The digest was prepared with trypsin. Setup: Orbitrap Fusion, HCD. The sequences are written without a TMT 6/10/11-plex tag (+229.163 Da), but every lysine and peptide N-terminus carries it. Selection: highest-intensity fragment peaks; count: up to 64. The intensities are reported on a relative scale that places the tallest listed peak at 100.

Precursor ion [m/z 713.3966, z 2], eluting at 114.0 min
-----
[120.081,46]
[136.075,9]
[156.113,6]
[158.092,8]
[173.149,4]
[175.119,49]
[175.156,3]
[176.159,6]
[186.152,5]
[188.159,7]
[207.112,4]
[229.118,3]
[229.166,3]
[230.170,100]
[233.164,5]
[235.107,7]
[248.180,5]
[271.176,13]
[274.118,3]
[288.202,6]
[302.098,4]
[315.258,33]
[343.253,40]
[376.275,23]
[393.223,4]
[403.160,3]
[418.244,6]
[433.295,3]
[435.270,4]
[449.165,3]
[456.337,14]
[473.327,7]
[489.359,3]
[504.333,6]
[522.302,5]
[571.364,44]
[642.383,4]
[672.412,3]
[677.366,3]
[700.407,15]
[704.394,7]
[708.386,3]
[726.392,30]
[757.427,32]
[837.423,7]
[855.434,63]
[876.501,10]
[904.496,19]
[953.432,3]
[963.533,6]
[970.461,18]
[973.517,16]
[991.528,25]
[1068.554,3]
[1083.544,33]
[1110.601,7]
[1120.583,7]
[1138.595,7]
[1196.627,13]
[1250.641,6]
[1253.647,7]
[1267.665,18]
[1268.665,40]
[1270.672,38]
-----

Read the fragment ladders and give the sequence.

Precursor (2+) at m/z 713.3966: neutral mass 1424.779 Da.

y series | from C-terminus | start H2O + H+ (19.018):
y1 175.119: +156.101 = R
y2 288.202: +113.083 = L/I
y3 435.270: +147.068 = F
y4 522.302: +87.032 = S
y6 726.392: +204.090 = a gap consistent with F + G
y7 855.434: +129.042 = E
y8 970.461: +115.027 = D
y9 1083.544: +113.083 = L/I
Remainder from the last y ion to MH+: 342.24 = L/I with the terminal +229.16

Take a proton (1.007) as the start and read the b series from the N-terminus:
b1 343.253: +342.246 = L/I with the terminal +229.16
b2 456.337: +113.084 = L/I
b3 571.364: +115.027 = D
b4 700.407: +129.043 = E
b5 757.427: +57.020 = G
b6 904.496: +147.069 = F
b7 991.528: +87.032 = S
b8 1138.595: +147.067 = F
From the final b ion to the whole peptide (MH+ minus water): 269.18 = a gap consistent with L/I + R

The match is the peptide IIDEGFSFLR. Its calculated mass is 1424.787 Da. The masses do not tell L from I, so that choice is not read from the ladders.

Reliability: 99%
Identified fragments:
120.081	Imm-F
158.092	y1-NH3
175.119	y1
207.112	internal-FS-CO
229.118	internal-ID
230.170	cleaved tag
235.107	internal-FS
271.176	y2-NH3
288.202	y2
302.098	internal-DEG
315.258	a1
343.253	b1
418.244	y3-NH3
435.270	y3
449.165	internal-DEGF
456.337	b2
522.302	y4
571.364	b3
672.412	a4
700.407	b4
704.394	parent-H2O²⁺
708.386	y6-H2O
726.392	y6
757.427	b5
837.423	y7-H2O
855.434	y7
876.501	a6
904.496	b6
953.432	y8-NH3
963.533	a7
970.461	y8
973.517	b7-H2O
991.528	b7
1083.544	y9
1110.601	a8
1120.583	b8-H2O
1138.595	b8